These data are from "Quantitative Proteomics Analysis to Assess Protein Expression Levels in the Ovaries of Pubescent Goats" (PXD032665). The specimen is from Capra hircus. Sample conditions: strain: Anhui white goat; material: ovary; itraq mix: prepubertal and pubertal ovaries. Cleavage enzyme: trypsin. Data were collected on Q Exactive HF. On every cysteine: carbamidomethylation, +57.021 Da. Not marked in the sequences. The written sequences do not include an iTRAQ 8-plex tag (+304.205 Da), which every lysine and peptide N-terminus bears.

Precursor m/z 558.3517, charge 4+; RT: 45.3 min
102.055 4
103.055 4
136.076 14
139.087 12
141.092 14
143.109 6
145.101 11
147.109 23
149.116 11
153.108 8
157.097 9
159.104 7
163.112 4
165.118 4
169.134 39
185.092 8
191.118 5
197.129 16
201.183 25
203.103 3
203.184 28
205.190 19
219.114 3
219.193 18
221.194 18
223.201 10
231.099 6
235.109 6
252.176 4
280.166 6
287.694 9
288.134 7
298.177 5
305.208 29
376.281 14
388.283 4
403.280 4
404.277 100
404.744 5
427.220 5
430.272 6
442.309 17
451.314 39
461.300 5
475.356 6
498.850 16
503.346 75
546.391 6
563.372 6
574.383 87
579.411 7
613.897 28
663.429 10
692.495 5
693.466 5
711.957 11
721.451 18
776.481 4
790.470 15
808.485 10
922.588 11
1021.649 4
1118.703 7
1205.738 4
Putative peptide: VVAFSPVTELKK
Confidence: 0.99
Elemental formula: C83[13C]21H176N23[15N]3O26; Share of listed intensity explained: 62%; Cleavages seen: 11 of 11; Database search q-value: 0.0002; Stretches of unproven order: none
Explained peaks: 451.314 [y1], 442.309 [y2²⁺], 498.850 [y3²⁺], 563.372 [y4²⁺], 613.897 [y5²⁺], 663.429 [y6²⁺], 711.957 [y7²⁺], 404.277 [b1], 503.346 [b2], 574.383 [b3], 721.451 [b4], 808.485 [b5], 790.470 [b5-H2O], 376.281 [a1], 475.356 [a2], 546.391 [a3], 157.097 [internal-SP-CO], 169.134 [internal-PV-CO], 185.092 [internal-SP], 191.118 [internal-AF-CO], 197.129 [internal-PV], 219.114 [internal-AF], 776.481 [internal-TELK], 102.055 [imm. E], 305.208 [intact tag]